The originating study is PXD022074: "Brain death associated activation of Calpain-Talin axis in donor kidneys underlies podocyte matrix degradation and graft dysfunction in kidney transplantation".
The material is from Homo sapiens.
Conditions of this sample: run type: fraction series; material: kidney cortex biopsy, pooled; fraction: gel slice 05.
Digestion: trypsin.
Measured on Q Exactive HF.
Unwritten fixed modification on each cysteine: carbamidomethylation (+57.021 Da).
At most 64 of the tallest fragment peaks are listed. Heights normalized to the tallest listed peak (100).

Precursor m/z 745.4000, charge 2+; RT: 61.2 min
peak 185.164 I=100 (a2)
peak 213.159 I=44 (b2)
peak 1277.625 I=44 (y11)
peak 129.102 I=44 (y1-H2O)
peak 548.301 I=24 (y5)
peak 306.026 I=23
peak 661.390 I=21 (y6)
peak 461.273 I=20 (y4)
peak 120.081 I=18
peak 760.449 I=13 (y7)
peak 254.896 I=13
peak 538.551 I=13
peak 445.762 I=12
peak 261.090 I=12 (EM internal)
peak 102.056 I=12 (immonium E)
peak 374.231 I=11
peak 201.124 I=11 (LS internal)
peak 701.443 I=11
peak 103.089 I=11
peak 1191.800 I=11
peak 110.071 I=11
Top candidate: LVEMEQVLSSLNK
Reliability: 90%
Mods: none | Monoisotopic mass: 1488.7858 Da | Backbone bonds with an ion: 5 of 12 | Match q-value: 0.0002 | From protein: ABC-type organic anion transporter ABCA8 (ABCA8, O94911) | Organism: Homo sapiens | Measured neutral mass: 1488.785 Da